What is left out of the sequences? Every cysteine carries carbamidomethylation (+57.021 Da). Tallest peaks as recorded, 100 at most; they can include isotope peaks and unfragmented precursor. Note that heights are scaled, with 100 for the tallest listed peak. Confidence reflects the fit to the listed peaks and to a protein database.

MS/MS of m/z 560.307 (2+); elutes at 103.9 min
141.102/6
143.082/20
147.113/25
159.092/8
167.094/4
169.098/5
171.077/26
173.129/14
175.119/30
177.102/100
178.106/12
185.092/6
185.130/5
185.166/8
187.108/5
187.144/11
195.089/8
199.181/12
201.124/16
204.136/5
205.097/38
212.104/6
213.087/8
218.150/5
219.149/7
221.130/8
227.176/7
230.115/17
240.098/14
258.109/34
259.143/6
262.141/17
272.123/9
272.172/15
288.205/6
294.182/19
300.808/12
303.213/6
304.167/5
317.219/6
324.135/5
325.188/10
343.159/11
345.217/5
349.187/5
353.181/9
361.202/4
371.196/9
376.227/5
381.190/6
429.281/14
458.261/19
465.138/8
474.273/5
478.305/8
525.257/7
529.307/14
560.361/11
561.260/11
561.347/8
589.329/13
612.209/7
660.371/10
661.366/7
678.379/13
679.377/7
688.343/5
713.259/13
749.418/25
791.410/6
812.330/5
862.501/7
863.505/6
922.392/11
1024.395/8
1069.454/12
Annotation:
m/z 147.11: y1 +K
m/z 294.18: y2 +F
m/z 478.31: y4 +AI
m/z 678.38: y6 +AE
m/z 749.42: y7 +A
m/z 862.50: y8 +L
m/z 171.08: b2 +(+26)-SG
m/z 258.11: b3 +S
m/z 371.20: b4 +L
m/z 589.33: y5-H2O
m/z 660.37: y6-H2O
m/z 661.37: y6-NH3
m/z 240.10: b3-H2O
m/z 353.18: b4-H2O
m/z 143.08: a2
m/z 230.12: a3
m/z 272.12: int AAE
m/z 679.38: y6 isotope
m/z 863.51: y8 isotope
Assignment: (+26)-SGSLAAEAIFK
Match confidence: 0.85
Modifications: an acetaldehyde adduct on the N-terminus
Calculated monoisotopic mass: 1118.5972 Da
Explained intensity: 31%
Protein: Electron transfer flavoprotein-ubiquinone oxidoreductase, mitochondrial (Etfdh, Q6UPE1)
Species: Rattus norvegicus
Neutral mass: 1118.599 Da

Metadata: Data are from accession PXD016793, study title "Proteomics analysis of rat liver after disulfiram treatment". The biological material was derived from Rattus norvegicus. Recorded for this sample: strain: Sprague-Dawley; material: liver; treatment: disulfiram; dose: 100 mg/kg body weight; medium: standard diet; time: 12 weeks. Protease: trypsin. How were the spectra acquired? On Q Exactive, using HCD.